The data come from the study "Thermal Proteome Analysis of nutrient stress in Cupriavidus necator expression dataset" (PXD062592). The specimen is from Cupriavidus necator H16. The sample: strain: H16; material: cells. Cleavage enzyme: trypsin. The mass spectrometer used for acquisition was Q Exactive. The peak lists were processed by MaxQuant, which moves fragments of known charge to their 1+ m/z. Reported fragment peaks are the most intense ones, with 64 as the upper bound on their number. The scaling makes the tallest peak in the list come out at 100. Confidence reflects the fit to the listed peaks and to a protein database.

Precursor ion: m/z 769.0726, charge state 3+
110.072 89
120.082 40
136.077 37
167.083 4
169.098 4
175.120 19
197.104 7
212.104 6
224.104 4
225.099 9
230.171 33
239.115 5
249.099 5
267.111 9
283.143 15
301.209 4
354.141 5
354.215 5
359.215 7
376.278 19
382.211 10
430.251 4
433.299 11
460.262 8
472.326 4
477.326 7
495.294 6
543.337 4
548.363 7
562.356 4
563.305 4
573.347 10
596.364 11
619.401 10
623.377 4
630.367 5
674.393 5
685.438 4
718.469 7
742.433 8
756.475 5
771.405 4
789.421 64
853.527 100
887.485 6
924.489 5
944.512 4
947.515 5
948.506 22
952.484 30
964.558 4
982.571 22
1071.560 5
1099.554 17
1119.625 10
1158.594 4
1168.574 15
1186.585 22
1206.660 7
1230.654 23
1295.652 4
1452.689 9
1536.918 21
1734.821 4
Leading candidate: (tmt)-ETLTDYFSHEPANVLLAR (99%)
Mods: a TMT 6/10/11-plex tag on the N-terminus
Calculated mass: 2304.1953 Da
Share of listed intensity explained: 76%
Bond coverage: 15 of 17
Order not fixed by the main ion series: L15-A17
Labelled peaks: y1 (175.120); y4 (472.326); y6 (685.438); y7 (756.475); y8 (853.527); y9 (982.571); y10 (1119.625); y11 (1206.660); b1 (359.215); b2 (460.262); b3 (573.347); b4 (674.393); b5 (789.421); b6 (952.484); b7 (1099.554); b8 (1186.585); b10 (1452.689); b13 (1734.821); y9-H2O (964.558); b5-H2O (771.405); b8-H2O (1168.574); a6 (924.489); a7 (1071.560); a8 (1158.594); int PA (169.098); int SH-CO (197.104); int SH (225.099); int HE-CO (239.115); int HE-H2O (249.099); int HE (267.111); int PAN (283.143); int SHE (354.141); int PANV (382.211); int PANVL (495.294); imm. H (110.072); imm. F (120.082); imm. Y (136.077); tag ion (230.171)